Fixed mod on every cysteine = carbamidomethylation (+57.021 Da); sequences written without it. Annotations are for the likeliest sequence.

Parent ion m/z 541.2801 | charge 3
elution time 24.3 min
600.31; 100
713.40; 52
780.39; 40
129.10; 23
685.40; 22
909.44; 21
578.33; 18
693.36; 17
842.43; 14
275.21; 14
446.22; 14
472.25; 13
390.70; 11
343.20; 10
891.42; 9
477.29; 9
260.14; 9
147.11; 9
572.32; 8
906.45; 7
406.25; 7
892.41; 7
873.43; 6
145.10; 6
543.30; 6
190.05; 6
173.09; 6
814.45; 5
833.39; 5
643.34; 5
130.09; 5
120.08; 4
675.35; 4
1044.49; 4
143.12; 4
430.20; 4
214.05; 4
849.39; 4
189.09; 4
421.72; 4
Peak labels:
y1: 147.11
y2: 275.21
y3: 406.25
y4: 477.29
y5: 578.33
y6: 693.36
y7: 780.39
y7²⁺: 390.70
y8: 909.44
b4: 472.25
b5: 543.30
b6: 600.31
b7: 713.40
b8: 842.43
b8²⁺: 421.72
b10: 1044.49
y1-H2O: 129.10
y1-NH3: 130.09
y6-H2O: 675.35
y8-H2O: 891.42
y8-NH3: 892.41
y8-H2O²⁺: 446.22
a6: 572.32
a7: 685.40
a8: 814.45
int TA-CO: 145.10
int TA: 173.09
int MK: 260.14
Assignment: LRSDAGLESDTAMKK - 99%
Modified residues: none | Calculated monoisotopic mass: 1620.8141 Da | Observed mass: 1620.818 Da | Order not shown by the fragments: L1-D4

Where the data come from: organism=Homo sapiens. Recorded for this sample: treatment: SP1 motif DNA; method: label-free; digestion: trypsin and LysC. The proteins underwent trypsin digestion. The method of fragmentation was HCD.